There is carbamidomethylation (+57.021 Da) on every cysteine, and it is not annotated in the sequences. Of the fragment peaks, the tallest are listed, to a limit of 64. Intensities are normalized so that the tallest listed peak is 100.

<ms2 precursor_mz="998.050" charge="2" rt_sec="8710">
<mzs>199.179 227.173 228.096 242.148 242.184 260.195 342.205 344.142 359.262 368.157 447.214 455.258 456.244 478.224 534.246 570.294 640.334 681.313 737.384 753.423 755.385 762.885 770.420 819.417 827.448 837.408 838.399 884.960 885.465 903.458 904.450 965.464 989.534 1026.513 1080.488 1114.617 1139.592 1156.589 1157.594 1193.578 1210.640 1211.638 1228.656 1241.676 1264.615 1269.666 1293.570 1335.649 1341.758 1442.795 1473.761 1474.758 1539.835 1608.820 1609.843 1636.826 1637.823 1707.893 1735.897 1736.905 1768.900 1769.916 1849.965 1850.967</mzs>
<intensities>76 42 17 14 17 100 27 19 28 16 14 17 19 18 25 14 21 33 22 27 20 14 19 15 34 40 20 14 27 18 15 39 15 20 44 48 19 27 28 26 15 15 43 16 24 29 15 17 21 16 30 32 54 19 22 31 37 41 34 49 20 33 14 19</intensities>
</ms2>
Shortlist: unknown

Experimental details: Enzymatic digestion was performed using trypsin. Instrument of acquisition: Q Exactive.